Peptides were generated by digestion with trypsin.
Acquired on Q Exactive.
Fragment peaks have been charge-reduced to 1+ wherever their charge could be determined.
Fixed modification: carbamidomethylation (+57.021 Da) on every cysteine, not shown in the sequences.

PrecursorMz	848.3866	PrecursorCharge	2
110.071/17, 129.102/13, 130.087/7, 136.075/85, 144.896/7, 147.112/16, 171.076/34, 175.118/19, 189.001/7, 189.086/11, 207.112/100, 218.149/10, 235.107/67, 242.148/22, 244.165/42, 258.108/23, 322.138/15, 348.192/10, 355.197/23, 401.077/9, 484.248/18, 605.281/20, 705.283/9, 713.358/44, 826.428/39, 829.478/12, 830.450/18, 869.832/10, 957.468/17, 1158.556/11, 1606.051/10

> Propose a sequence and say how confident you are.
AYSTDSNMLGATHEAK, almost certain, 99%

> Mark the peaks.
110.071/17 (imm. H), 129.102/13 (y1-H2O), 130.087/7 (y1-NH3), 136.075/85 (imm. Y), 144.896/7 (unknown), 147.112/16 (y1), 171.076/34 (internal ST-H2O), 175.118/19 (unknown), 189.001/7 (unknown), 189.086/11 (internal ST), 207.112/100 (a2), 218.149/10 (y2), 235.107/67 (b2), 242.148/22 (internal LGA), 244.165/42 (unknown), 258.108/23 (unknown), 322.138/15 (b3), 348.192/10 (unknown), 355.197/23 (unknown), 401.077/9 (unknown), 484.248/18 (y4), 605.281/20 (unknown), 705.283/9 (unknown), 713.358/44 (y7), 826.428/39 (y8), 829.478/12 (unknown), 830.450/18 (unknown), 869.832/10 (unknown), 957.468/17 (y9), 1158.556/11 (y11), 1606.051/10 (unknown)

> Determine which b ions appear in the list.
b2 and b3.

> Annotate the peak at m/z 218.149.
Assignment for m/z 218.149: y2, i.e. the last 2 residues (AK), charge 1+.